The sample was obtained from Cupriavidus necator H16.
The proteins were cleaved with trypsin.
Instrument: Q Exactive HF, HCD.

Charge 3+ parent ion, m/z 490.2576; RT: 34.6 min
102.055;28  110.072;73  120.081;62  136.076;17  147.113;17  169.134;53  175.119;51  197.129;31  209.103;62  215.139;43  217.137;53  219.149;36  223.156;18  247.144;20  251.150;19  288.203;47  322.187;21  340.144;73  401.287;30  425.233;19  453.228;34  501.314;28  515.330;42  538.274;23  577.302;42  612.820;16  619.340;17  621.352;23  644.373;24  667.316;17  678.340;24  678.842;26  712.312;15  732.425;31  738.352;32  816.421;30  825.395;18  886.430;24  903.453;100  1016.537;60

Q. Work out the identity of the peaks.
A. 175.119 y1, 288.203 y2, 401.287 y3, 515.330 y4, 644.373 y5, 816.421 y7, 903.453 y8, 1016.537 y9, 577.302 y10^2, 612.820 y11^2, 678.340 y12^2, 453.228 b4, 825.395 b8, 886.430 y8-NH3, 217.137 a2, 425.233 a4, 209.103 internal-AH, 223.156 internal-HI-CO, 251.150 internal-HI, 322.187 internal-AHI, 340.144 internal-MAH, 102.055 imm E, 110.072 imm H, 678.842 y12^2 iso1

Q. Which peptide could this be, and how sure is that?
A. IMAHISGDENLLR, almost certain, 99%